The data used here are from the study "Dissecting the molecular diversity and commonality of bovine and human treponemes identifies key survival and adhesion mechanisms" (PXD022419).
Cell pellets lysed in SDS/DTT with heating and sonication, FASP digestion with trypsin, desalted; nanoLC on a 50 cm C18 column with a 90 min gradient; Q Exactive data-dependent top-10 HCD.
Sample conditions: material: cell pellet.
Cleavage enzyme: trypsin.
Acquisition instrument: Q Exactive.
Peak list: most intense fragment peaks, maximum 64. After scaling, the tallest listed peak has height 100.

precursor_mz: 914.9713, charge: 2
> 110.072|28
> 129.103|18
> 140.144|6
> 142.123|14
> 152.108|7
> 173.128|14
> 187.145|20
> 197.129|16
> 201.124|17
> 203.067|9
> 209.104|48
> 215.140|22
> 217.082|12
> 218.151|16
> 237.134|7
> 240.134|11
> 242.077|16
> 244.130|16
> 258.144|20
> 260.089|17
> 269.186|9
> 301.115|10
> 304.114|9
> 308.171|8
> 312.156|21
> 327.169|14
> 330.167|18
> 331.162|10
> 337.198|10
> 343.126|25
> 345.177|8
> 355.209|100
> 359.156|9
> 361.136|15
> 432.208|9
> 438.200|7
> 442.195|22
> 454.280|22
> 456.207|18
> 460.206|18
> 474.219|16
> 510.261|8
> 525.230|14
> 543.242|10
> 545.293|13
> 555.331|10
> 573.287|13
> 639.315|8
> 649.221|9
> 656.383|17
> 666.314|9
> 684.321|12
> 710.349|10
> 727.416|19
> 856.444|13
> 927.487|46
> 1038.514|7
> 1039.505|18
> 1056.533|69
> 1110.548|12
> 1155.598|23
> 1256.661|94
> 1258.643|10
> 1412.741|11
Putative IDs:
* LTDSGVTVEAEATTVHAK (firm)
Mods: none
Calculated mass: 1827.9214 Da
Precursor error: +3.6 ppm
Cleavages seen: 15 of 17
Residues the ladder does not order: L1-T2, A17-K18
Assigned peaks: 110.072 (imm H) | 129.103 (y1-H2O) | 187.145 (a2) | 197.129 (b2-H2O) | 201.124 (y2-NH3) | 203.067 (int(DS)) | 209.104 (int(HA)) | 215.140 (b2) | 217.082 (int(TD)) | 218.151 (y2) | 237.134 (int(VH)) | 240.134 (int(GVT-H2O)) | 242.077 (int(DSG-H2O)) | 244.130 (int(SGV)) | 258.144 (int(GVT)) | 260.089 (int(DSG)) | 304.114 (int(TDS)) | 308.171 (int(VHA)) | 312.156 (b3-H2O) | 330.167 (b3) | 337.198 (y3-H2O) | 345.177 (int(SGVT)) | 355.209 (y3) | 359.156 (int(DSGV)) | 361.136 (int(TDSG)) | 454.280 (y4) | 456.207 (b5-H2O) | 474.219 (b5) | 545.293 (a6) | 555.331 (y5) | 573.287 (b6) | 656.383 (y6) | 727.416 (y7) | 856.444 (y8) | 927.487 (y9) | 1038.514 (y10-H2O) | 1039.505 (y10-NH3) | 1056.533 (y10) | 1155.598 (y11) | 1256.661 (y12) | 1412.741 (y14)